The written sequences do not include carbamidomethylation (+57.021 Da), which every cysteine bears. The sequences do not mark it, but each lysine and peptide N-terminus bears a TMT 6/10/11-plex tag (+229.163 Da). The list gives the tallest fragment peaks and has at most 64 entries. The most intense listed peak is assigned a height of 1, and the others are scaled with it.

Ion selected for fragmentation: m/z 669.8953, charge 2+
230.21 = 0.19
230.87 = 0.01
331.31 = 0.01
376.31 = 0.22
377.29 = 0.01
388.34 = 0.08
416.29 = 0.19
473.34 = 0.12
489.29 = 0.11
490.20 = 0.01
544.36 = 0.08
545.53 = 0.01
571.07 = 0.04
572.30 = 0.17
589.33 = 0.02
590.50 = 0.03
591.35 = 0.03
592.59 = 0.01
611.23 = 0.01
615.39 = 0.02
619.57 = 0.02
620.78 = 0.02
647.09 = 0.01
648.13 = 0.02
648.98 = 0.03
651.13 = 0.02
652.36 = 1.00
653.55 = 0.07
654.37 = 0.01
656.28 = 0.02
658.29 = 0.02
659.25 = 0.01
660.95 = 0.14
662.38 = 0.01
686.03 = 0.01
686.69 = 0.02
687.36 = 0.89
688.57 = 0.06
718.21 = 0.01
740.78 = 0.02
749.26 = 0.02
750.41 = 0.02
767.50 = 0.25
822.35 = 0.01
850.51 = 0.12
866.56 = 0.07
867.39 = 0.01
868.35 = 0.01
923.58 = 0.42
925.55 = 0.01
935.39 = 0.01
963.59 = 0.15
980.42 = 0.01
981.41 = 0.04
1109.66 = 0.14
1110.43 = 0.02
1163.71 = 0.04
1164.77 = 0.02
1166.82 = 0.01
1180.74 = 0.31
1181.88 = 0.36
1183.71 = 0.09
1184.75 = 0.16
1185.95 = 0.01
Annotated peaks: y1 +K at 376.31, y2 +L at 489.29, y3 +Y at 652.36, y4 +D at 767.50, y5 +V at 866.56, y6 +G at 923.58, b1 +W at 416.29, b2 +G at 473.34, b3 +V at 572.30, b4 +D at 687.36, b5 +Y at 850.51, b6 +L at 963.59, a1 at 388.34, a3 at 544.36, parent-H2O++ at 660.95, y1 isotope at 377.29, y2 isotope at 490.20, y3 isotope at 653.55, y5 isotope at 867.39
Peptide candidates:
#1 WGVDYLK: near certain
Modified residues: only the fixed ones
Chemical formula: C59[13C]8H101N11[15N]2O15
Monoisotopic mass: 1337.7749 Da
Mass error: +0.8 ppm
Protein match: Alpha-galactosidase (PAPYR_1006, A0ABQ8UV99)
Protein's organism: Paratrimastix pyriformis
Observed mass: 1337.776 Da

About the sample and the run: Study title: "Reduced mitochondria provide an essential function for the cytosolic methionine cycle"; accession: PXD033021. Sample origin: Paratrimastix pyriformis. Proteolytic enzyme: trypsin. Run on Orbitrap Fusion, fragmented with CID. Fragment m/z values are accurate only to about 0.5.